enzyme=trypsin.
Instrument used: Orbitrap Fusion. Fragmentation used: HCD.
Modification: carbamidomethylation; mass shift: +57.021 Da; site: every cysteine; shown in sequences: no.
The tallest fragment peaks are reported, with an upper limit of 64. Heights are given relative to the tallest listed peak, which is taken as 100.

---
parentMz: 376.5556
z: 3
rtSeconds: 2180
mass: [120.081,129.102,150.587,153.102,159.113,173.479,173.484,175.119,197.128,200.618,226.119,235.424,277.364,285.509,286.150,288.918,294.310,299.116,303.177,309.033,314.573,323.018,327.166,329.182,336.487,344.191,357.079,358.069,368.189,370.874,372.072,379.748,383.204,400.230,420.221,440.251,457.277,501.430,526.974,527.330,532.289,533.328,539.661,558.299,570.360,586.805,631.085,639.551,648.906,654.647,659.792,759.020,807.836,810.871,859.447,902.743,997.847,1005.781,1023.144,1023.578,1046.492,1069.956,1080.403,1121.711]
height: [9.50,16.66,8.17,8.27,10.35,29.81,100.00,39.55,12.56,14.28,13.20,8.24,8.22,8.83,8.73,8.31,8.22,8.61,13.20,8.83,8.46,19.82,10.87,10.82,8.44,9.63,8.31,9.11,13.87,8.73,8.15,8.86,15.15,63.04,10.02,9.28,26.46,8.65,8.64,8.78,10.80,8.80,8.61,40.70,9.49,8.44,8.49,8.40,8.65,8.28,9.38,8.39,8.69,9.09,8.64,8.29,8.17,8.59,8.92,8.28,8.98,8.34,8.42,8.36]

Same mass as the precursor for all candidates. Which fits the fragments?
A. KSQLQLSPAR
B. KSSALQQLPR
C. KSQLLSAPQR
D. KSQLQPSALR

It's C: KSQLLSAPQR. The number of matched b and y ions is 3 for A, 1 for B, 8 for C and 3 for D.

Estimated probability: 99%
Assignments:
  175.119 y(1)
  303.177 y(2)
  400.230 y(3)
  200.618 y(3)²⁺
  558.299 y(5)
  344.191 b(3)
  457.277 b(4)
  570.360 b(5)
  286.150 y(2)-NH3
  383.204 y(3)-NH3
  327.166 b(3)-NH3
  440.251 b(4)-NH3
  329.182 int SQL